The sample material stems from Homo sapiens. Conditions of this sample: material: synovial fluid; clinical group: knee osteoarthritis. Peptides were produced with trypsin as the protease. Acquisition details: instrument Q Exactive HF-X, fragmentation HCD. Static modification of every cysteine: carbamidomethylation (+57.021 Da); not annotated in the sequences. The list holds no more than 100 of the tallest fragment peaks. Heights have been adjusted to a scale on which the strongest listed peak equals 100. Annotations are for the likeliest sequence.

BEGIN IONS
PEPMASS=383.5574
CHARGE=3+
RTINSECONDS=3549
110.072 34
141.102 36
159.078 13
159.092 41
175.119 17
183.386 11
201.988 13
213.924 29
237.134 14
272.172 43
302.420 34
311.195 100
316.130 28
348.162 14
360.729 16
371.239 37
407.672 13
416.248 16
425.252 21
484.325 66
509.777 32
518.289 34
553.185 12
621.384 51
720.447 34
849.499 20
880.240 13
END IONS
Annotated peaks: y1 175.12, y2 272.17, y3 371.24, y4 484.33, y5 621.38, y5^2 311.20, y6 720.45, y6^2 360.73, y7 849.50, y7^2 425.25, y8^2 518.29, y7-H2O^2 416.25, y8-NH3^2 509.78, int VH 237.13, int WE 316.13, immonium H 110.07, immonium W 159.09
Peptide call: LWEVHLVPR
Match confidence: very strong
Modified residues: none | Chemical formula: C55H85N15O12 | Calculated monoisotopic mass: 1147.6502 Da | Mass error: +0.1 ppm | Cleavages seen: 8 of 8 | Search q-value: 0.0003 | Source protein: Complement C5 (C5, P01031) | Protein positions: 774-782 | Organism: Homo sapiens | Order not shown by the fragments: none